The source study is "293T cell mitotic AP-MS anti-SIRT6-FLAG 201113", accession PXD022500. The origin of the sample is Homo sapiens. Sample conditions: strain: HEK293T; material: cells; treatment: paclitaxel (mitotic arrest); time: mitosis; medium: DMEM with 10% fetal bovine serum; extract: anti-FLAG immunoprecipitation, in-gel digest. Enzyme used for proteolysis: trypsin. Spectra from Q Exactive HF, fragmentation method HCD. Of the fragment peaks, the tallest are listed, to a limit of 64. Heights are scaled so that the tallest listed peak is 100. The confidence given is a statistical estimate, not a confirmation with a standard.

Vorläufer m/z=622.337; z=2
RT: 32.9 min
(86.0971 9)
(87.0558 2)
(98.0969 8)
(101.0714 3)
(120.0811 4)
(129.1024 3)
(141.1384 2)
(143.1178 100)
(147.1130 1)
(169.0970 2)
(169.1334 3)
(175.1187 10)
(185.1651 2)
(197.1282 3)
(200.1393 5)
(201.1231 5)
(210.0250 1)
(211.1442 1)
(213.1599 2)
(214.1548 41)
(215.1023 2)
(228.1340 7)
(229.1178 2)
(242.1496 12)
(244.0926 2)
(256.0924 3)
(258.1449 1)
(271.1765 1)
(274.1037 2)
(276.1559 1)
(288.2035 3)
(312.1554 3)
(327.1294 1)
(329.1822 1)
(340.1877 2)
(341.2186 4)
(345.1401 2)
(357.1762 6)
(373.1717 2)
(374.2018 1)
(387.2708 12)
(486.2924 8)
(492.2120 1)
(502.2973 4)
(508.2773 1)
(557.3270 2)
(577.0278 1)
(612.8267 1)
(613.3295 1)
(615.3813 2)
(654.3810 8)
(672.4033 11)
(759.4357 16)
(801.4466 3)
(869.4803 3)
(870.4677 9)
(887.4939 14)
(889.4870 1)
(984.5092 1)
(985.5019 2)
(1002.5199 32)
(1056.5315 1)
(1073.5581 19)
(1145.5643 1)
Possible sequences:
- [Carbamidomethyl]-LADQSGLDVIR (80%)
- another sequence or form (20%)
Observed mass: 1242.659 Da
What each peak is:
175.1187 y1
288.2035 y2
387.2708 y3
502.2973 y4
615.3813 y5
672.4033 y6
759.4357 y7
887.4939 y8
1002.5199 y9
1073.5581 y10
242.1496 b2
357.1762 b3
271.1765 y2-NH3
869.4803 y8-H2O
870.4677 y8-NH3
984.5092 y9-H2O
985.5019 y9-NH3
1056.5315 y10-NH3
143.1178 a1
214.1548 a2
329.1822 a3
613.3295 prec-H2O++
185.1651 int(VI-CO)
201.1231 int(LD-CO)
213.1599 int(VI)
215.1023 int(DV)
229.1178 int(LD)
244.0926 int(DQ)
258.1449 int(SGL)
373.1717 int(SGLD)
86.0971 Imm-L/I
101.0714 Imm-Q